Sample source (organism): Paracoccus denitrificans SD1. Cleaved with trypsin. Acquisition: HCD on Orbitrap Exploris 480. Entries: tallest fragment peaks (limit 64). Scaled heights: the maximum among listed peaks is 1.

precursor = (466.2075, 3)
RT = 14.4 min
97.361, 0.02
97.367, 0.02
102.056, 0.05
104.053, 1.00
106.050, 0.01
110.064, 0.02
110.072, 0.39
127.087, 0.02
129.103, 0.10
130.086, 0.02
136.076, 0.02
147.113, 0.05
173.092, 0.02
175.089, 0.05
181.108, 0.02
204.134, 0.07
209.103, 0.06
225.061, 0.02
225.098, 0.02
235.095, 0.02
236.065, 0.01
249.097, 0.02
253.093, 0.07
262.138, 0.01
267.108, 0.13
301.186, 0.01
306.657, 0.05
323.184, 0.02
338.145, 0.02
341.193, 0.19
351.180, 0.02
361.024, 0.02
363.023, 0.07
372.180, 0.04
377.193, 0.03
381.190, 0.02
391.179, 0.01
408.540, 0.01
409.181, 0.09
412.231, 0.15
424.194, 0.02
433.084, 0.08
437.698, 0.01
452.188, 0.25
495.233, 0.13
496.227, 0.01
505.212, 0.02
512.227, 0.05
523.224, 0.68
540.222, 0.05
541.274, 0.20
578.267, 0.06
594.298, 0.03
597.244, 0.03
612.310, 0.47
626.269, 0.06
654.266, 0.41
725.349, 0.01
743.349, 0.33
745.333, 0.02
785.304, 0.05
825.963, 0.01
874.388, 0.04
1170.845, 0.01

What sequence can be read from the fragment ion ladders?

Precursor m/z 466.2075 at 3+ works out to 1395.601 Da neutral mass.

y ladder (C-terminus first), start = water + proton (19.018):
y1 147.113: +128.095 = K
y2 204.134: +57.021 = G
y3 341.193: +137.059 = H
y4 412.231: +71.038 = A
y5 541.274: +129.043 = E
y6 612.310: +71.036 = A
y7 743.349: +131.039 = M
y8 874.388: +131.039 = M
Mass difference, last y ion to MH+: 522.22 = a gap (residues unknown)

From a start of one proton (1.007), the b ions read from the N-terminal end:
b2 267.108: +266.101 = possibly E + H
b ion 452.188: +185.080 = possibly A + N, or G + Q
b ion 523.224: +71.036 = A
b ion 654.266: +131.042 = M
b ion 785.304: +131.038 = M

Sequence with mass gaps: [266.101][185.080]AMMAEAHGK.

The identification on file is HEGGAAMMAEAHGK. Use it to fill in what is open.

Gap 266.101 -> HE (266.102)
Gap 185.080 -> GGA (185.080)
The peptide's calculated mass is 1395.602 Da.

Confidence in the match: high, 99%
What each peak is:
147.113  y1
204.134  y2
341.193  y3
412.231  y4
541.274  y5
612.310  y6
306.657  y6²⁺
743.349  y7
372.180  y7²⁺
874.388  y8
437.698  y8²⁺
267.108  b2
452.188  b5
523.224  b6
654.266  b7
785.304  b8
597.244  b12²⁺
129.103  y1-H2O
130.086  y1-NH3
323.184  y3-H2O
262.138  y5-H2O²⁺
594.298  y6-H2O
249.097  b2-H2O
505.212  b6-H2O
424.194  a5
495.233  a6
626.269  a7
181.108  int. AH-CO
209.103  int. AH
338.145  int. EAH
409.181  int. AEAH
102.056  E immonium
104.053  M immonium
110.072  H immonium